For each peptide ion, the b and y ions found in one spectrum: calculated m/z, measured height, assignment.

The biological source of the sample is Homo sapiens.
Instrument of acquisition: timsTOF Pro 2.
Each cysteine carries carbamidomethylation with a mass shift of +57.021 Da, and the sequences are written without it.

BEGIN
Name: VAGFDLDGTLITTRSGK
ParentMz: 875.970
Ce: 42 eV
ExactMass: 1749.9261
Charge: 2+
#Product m/z,relative abundance,Annotation
447.267,0.09,y4
490.230,0.81,b5
548.315,0.47,y5
603.314,0.43,b6
649.363,0.83,y6
718.341,0.82,b7
762.447,0.39,y7
875.531,1.00,y8
876.410,0.80,b9
976.579,0.53,y9
989.494,0.70,b10
1033.600,0.73,y10
1102.578,0.40,b11
1148.627,0.71,y11
1261.711,0.34,y12
1376.738,0.60,y13
1580.828,0.33,y15
1604.828,0.10,b16
END

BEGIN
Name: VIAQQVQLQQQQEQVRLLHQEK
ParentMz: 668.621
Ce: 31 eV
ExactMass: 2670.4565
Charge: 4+
#Product m/z,relative abundance,Annotation
213.160,0.70,b2
284.197,0.44,b3
384.224,0.60,y6++
404.214,0.36,y3
412.255,0.28,b4
462.275,0.35,y7++
540.314,0.62,b5
541.273,0.37,y4
575.838,0.29,y9++
639.382,0.24,b6
640.359,1.00,y10++
654.357,0.35,y5
704.389,0.72,y11++
767.441,0.53,y6
768.418,0.55,y12++
832.447,0.79,y13++
880.525,0.71,b8
896.477,0.59,y14++
923.542,0.38,y7
953.019,0.71,y15++
1008.584,0.04,b9
1009.561,0.40,b17++
1017.048,0.29,y16++
1066.582,0.40,y17++
1130.611,0.39,y18++
1150.669,0.29,y9
1194.641,0.39,y19++
END

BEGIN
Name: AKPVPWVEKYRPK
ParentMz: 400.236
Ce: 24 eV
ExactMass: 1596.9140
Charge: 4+
#Product m/z,relative abundance,Annotation
396.261,0.42,b4
460.272,0.74,y7++
493.313,1.00,b5
553.311,0.48,y8++
563.330,0.63,y4
601.838,0.77,y9++
691.425,0.79,y5
820.468,0.30,y6
919.536,0.25,y7
1105.615,0.47,y8
END

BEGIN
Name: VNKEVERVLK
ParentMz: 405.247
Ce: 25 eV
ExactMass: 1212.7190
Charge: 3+
#Product m/z,relative abundance,Annotation
260.197,0.27,y2
342.214,0.18,b3
359.265,0.20,y3
372.242,0.21,y6++
428.238,0.28,b7++
436.764,0.17,y7++
471.256,0.13,b4
500.811,0.25,y8++
515.366,0.18,y4
534.314,0.30,b9++
557.833,1.00,y9++
644.409,0.31,y5
743.477,0.62,y6
855.468,0.17,b7
872.520,0.48,y7
1000.615,0.11,y8
END

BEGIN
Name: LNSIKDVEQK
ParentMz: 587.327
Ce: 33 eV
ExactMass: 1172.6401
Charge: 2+
#Product m/z,relative abundance,Annotation
275.171,0.48,y2
315.166,0.57,b3
404.214,0.57,y3
428.250,0.46,b4
503.282,0.71,y4
556.345,0.31,b5
618.309,0.48,y5
671.372,0.41,b6
746.404,0.59,y6
770.441,0.18,b7
859.488,0.40,y7
899.483,0.33,b8
946.520,0.38,y8
1027.542,0.22,b9
1060.563,1.00,y9
END

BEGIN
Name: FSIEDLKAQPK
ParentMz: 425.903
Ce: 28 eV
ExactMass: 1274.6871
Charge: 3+
#Product m/z,relative abundance,Annotation
244.166,0.35,y2
342.724,0.42,y6++
372.224,0.29,y3
400.237,0.57,y7++
443.261,0.36,y4
464.759,0.44,y8++
521.301,0.54,y9++
564.817,0.42,y10++
571.356,1.00,y5
684.440,0.42,y6
799.467,0.47,y7
928.510,0.72,y8
END